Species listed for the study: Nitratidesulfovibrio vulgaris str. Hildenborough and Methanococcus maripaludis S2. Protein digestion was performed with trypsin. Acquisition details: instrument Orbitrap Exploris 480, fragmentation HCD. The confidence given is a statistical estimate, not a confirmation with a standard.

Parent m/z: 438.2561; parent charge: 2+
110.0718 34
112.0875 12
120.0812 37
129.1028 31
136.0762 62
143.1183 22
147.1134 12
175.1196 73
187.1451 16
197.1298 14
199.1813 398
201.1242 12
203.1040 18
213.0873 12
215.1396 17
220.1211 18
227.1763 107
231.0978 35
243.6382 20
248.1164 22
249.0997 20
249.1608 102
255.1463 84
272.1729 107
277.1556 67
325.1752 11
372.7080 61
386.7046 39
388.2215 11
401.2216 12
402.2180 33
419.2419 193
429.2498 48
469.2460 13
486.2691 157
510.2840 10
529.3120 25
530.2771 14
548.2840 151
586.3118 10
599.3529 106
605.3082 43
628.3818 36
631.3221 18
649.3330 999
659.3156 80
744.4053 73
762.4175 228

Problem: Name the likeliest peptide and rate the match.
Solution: LLTEFPR
Estimated confidence: 99%

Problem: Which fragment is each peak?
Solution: y5 649.3330, a2 199.1813, y6 762.4175, y3 419.2419, y4 548.2840, b2 227.1763, y2 272.1729, y2-NH3 255.1463, y6-H2O 744.4053, y1 175.1196, y6-H2O++ 372.7080, parent-H2O++ 429.2498, imm(F) 120.0812, int TE 231.0978, y3-NH3 402.2180, y5-H2O 631.3221, int TE-CO 203.1040, int LT 215.1396, int LT-CO 187.1451, y4-H2O 530.2771, int LT-H2O 197.1298, imm(R-NH3) 112.0875, int TE-H2O 213.0873

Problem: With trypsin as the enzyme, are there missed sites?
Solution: No missed sites.

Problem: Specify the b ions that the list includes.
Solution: b2.

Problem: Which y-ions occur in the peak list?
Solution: y1, y2, y3, y4, y5 and y6.

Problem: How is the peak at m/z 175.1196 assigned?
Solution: The m/z 175.1196 peak is y1, meaning the last residue (R), charge 1+.